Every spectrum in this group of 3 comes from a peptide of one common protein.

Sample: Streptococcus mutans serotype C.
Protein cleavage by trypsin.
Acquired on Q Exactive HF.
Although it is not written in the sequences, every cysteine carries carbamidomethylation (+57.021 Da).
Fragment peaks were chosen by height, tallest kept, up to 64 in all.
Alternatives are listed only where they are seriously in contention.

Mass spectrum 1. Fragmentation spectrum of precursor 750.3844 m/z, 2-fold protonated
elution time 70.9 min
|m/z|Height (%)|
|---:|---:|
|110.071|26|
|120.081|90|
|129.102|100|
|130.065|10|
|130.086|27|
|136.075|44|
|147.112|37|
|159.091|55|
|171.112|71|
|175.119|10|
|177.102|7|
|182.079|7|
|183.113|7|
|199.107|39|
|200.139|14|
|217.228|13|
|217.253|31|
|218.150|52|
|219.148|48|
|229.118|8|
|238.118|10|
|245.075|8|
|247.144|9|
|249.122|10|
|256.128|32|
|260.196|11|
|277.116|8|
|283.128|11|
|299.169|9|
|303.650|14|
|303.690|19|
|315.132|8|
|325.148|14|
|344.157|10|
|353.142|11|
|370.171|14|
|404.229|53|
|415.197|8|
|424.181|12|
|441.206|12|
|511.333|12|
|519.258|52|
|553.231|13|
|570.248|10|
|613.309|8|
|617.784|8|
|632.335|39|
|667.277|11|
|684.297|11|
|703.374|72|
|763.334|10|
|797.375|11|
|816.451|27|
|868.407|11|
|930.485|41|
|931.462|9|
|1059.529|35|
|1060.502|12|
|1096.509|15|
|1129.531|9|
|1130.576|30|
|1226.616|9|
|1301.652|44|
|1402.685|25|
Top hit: PTGNAENIALDWAK (prob. 90%)
Annotation:
  129.102 y1-H2O
  130.086 y1-NH3
  147.112 y1
  159.091 imm W
  171.112 a2
  199.107 b2
  200.139 y2-H2O
  218.150 y2
  229.118 LD internal
  238.118 b3-H2O
  256.128 b3
  299.169 NIA internal
  344.157 TGNA internal
  353.142 b4-NH3
  370.171 b4
  404.229 y3
  415.197 LDW internal
  424.181 b5-NH3
  441.206 b5
  519.258 y4
  553.231 b6-NH3
  570.248 b6
  632.335 y5
  667.277 b7-NH3
  684.297 b7
  703.374 y6
  797.375 b8
  816.451 y7
  868.407 b9
  930.485 y8
  1059.529 y9
  1096.509 b11
  1130.576 y10
  1226.616 y11-H2O
  1301.652 y12
  1402.685 y13

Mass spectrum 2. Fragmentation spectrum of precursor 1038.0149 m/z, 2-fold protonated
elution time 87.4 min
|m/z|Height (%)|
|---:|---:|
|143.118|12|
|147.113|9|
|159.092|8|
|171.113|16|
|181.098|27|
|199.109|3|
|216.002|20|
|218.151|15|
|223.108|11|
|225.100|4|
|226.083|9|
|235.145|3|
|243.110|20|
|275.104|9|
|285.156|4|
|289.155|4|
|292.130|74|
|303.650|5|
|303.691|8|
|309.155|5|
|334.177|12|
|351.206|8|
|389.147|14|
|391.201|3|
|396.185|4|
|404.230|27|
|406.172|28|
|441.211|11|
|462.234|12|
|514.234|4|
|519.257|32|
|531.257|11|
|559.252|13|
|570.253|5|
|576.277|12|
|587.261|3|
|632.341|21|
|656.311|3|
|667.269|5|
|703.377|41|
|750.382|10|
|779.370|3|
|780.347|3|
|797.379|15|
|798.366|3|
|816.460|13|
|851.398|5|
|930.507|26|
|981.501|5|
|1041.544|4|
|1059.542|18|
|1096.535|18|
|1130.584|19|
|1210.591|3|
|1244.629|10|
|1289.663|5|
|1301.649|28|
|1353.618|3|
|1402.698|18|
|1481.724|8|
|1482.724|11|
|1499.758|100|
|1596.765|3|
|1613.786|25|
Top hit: AVYQNPTGNAENIALDWAK (prob. 99%)
Annotation:
  143.118 a2
  147.113 y1
  159.092 imm W
  171.113 b2
  181.098 PT-H2O internal
  199.109 PT internal
  218.151 y2
  243.110 QN internal
  292.130 YQ internal
  334.177 b3
  391.201 VYQ internal
  404.230 y3
  406.172 YQN internal
  441.211 QNPT internal
  462.234 b4
  519.257 y4
  559.252 b5-NH3
  570.253 PTGNAE internal
  576.277 b5
  632.341 y5
  656.311 b6-NH3
  703.377 y6
  750.382 y14++
  816.460 y7
  930.507 y8
  1041.544 y9-H2O
  1059.542 y9
  1130.584 y10
  1244.629 y11
  1301.649 y12
  1402.698 y13
  1482.724 y14-NH3
  1499.758 y14
  1596.765 y15-NH3
  1613.786 y15

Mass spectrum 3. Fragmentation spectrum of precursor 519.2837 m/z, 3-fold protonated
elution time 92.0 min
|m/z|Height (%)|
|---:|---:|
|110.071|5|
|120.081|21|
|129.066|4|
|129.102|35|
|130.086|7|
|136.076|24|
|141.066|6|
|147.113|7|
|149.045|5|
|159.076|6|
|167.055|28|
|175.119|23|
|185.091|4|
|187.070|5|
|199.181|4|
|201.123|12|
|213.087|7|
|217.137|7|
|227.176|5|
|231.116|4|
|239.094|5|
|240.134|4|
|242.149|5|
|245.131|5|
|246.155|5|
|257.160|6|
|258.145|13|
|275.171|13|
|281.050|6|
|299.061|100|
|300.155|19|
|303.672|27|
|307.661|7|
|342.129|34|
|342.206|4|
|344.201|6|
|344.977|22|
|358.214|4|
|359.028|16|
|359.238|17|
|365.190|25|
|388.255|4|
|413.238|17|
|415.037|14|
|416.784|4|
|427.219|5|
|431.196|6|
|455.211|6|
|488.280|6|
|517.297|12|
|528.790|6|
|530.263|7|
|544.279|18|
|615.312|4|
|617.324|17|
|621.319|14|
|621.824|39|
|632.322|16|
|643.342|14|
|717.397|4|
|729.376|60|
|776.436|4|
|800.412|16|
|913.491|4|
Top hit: ADIIMVLAPDEIQK (prob. 99%)
Annotation:
  129.102 y1-H2O
  130.086 y1-NH3
  147.113 y1
  159.076 a2
  187.070 b2
  257.160 y2-H2O
  258.145 y2-NH3
  275.171 y2
  300.155 b3
  307.661 y5-H2O++
  342.129 PDE internal
  344.201 IMV internal
  358.214 IIM internal
  365.190 y6++
  388.255 y3
  413.238 b4
  455.211 PDEI internal
  517.297 y4
  544.279 b5
  632.322 y5
  643.342 b6
  729.376 y6
  800.412 y7
  913.491 y8

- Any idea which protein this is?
  Ketol-acid reductoisomerase (NADP(+)) (ilvC, Q8DW43).

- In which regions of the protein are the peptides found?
  ADIIMVLAPDEIQK (74-87), AVYQNPTGNAENIALDWAK (152-170), PTGNAENIALDWAK (157-170).

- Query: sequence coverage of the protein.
  In residues: 33 of 340, or 10%.